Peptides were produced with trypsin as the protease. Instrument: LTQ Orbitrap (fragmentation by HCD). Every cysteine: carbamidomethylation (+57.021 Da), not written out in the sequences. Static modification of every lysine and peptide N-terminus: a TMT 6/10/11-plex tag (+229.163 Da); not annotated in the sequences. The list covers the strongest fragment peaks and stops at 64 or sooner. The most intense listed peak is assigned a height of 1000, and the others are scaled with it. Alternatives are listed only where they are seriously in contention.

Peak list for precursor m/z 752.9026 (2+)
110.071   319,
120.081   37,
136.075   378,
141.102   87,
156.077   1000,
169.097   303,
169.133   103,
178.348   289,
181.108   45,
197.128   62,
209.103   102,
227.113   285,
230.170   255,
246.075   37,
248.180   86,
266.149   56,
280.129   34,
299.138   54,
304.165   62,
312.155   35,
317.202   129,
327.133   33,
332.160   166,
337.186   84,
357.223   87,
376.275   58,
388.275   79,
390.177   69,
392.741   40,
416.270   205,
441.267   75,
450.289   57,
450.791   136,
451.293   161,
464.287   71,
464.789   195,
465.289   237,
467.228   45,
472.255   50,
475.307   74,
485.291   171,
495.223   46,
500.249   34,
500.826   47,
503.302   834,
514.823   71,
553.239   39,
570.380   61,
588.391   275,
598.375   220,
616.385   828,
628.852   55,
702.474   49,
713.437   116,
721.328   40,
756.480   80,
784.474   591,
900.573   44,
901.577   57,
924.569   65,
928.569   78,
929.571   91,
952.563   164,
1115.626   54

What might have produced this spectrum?
1. SVSIPAPAYYAH [very strong, 99%]

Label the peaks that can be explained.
{"156.077": "y1", "503.302": "b3", "616.385": "b4", "784.474": "b6", "136.075": "imm Y", "110.071": "imm H", "169.097": "internal PA", "227.113": "y2", "588.391": "a4", "230.170": "tag ion", "598.375": "b4-18", "416.270": "b2", "485.291": "b3-18", "332.160": "internal PAY", "952.563": "b8", "317.202": "b1", "713.437": "b5", "209.103": "y2-18", "141.102": "internal PA-28", "337.186": "internal PAPA", "756.480": "a6", "388.275": "a2", "475.307": "a3", "390.177": "y3", "924.569": "a8", "266.149": "internal PAP", "1115.626": "b9", "299.138": "internal YY-28", "495.223": "internal PAYY", "721.328": "y6", "553.239": "y4", "500.249": "internal PAPAY", "327.133": "internal YY"}